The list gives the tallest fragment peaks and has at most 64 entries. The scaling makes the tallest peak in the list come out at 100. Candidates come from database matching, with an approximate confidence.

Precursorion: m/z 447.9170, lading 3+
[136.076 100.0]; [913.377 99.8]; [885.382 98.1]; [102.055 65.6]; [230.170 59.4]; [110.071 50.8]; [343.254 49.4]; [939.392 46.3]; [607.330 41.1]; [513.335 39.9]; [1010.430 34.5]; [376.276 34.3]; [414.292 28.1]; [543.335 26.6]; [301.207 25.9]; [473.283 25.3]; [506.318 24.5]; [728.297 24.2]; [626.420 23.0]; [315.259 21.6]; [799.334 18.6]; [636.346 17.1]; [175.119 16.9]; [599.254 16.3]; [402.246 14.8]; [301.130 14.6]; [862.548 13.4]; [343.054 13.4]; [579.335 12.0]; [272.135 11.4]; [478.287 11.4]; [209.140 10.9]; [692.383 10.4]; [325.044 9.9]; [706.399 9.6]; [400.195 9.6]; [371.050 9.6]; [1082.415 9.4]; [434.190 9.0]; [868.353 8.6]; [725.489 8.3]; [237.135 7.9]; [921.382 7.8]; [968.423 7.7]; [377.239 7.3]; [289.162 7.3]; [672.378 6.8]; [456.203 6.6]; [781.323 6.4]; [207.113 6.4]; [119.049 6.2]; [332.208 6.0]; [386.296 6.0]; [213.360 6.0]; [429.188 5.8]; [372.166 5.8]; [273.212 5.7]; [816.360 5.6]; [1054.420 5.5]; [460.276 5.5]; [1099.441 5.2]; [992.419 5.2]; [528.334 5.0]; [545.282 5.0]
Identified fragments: immonium Y (136.076), immonium E (102.055), whole tag (230.170), b3 (607.330), y4 (473.283), y5 (636.346), y1 (175.119), y3 (402.246), a3 (579.335), y2-NH3 (272.135), b2 (478.287), b4 (706.399), b1 (377.239), y2 (289.162), b2-H2O (460.276)
Suggested sequence: [+229.1629]-FTEVYAINR, very strong
Modifications: a TMT 6/10/11-plex tag on the N-terminus
Molecular formula: C59[13C]4H97N14[15N]O17
Theoretical neutral mass: 1340.7291 Da
Neutral mass: 1340.729 Da

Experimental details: Taxonomy: Homo sapiens. The sample: material: esophageal biopsy; multiplexed: Barrett's esophagus, paired adjacent normal and non-Barrett's control biopsies. The digestion used trypsin. Spectra were acquired on Q Exactive HF-X. Note that fragments of known charge are reported as if singly charged.